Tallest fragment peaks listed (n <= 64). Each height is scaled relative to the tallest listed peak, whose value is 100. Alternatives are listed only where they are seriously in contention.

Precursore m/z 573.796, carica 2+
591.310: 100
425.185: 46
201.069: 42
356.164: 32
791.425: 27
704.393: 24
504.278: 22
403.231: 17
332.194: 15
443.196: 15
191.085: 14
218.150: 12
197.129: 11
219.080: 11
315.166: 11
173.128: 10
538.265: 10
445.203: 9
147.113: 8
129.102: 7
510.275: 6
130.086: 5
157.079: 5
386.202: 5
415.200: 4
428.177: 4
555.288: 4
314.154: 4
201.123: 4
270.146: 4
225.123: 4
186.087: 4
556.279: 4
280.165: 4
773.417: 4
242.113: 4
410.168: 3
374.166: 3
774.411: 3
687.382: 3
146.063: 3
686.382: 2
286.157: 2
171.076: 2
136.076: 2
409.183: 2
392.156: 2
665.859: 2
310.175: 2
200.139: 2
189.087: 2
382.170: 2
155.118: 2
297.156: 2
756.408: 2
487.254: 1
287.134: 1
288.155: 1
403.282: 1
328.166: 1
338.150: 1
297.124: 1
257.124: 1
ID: [-17.0265]-QLMSLSTANAK
ID confidence: very strong, 99%
Next best: none
Calculated mass: 1145.5751 Da | Protein's organism: Homo sapiens
Annotated peaks: y1 +K 147.113, y2 +A 218.150, y3 +N 332.194, y4 +A 403.231, y5 +T 504.278, y6 +S 591.310, y7 +L 704.393, y8 +S 791.425, b2 +[-17.0265]-QL 225.123, b3 +M 356.164, b4 +S 443.196, b5 +L 556.279, y1-H2O 129.102, y1-NH3 130.086, y2-H2O 200.139, y2-NH3 201.123, y3-NH3 315.166, y4-NH3 386.202, y5-NH3 487.254, y7-H2O 686.382, y8-H2O 773.417, b3-H2O 338.150, b4-H2O 425.185, b5-H2O 538.265, a2 197.129, a3 328.166, a4 415.200, internal-ST-H2O 171.076, internal-AN 186.087, internal-ST 189.087, internal-MS-CO 191.085, internal-MS-H2O 201.069, internal-MS 219.080, internal-ANA 257.124, internal-SLS-H2O 270.146, internal-TAN 287.134, internal-SLS 288.155, internal-STAN 374.166

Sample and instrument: Source species: Homo sapiens. Fragmentation by HCD.